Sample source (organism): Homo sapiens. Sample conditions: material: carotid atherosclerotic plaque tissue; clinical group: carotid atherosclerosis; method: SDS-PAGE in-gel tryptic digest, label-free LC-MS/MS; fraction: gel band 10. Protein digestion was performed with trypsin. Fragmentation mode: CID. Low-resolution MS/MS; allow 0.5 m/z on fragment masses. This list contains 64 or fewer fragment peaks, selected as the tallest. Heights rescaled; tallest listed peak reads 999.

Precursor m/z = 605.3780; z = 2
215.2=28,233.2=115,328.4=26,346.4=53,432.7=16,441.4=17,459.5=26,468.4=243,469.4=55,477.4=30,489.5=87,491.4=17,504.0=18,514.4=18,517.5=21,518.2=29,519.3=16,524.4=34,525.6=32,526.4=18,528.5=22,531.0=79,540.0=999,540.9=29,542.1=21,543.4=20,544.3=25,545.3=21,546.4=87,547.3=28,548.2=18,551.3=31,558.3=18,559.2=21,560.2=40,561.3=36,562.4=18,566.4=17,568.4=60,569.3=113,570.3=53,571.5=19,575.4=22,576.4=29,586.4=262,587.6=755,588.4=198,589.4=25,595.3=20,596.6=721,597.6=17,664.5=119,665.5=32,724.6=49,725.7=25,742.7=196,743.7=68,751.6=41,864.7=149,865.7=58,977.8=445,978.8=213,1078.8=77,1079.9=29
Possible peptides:
1. LPSGLPVSLLTL - 0.99
PTMs: none | Formula: C57H100N12O16 | Theoretical neutral mass: 1208.7380 Da | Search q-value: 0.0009 | Taxon: Homo sapiens | Cleavage: one end was not made by the enzyme
Peak annotations: 596.6 p-H2O++; 977.8 b10; 468.4 b5; 978.8 b10 13C; 742.7 y7; 864.7 b9; 664.5 b7; 233.2 y2; 546.4 y5; 743.7 y7 13C; 865.7 b9 13C; 469.4 b5 13C; 346.4 y3; 724.6 y7-H2O; 751.6 b8; 665.5 b7 13C; 215.2 y2-H2O; 547.3 y5 13C; 328.4 y3-H2O; 459.5 y4; 725.7 y7-H2O 13C; 528.5 y5-H2O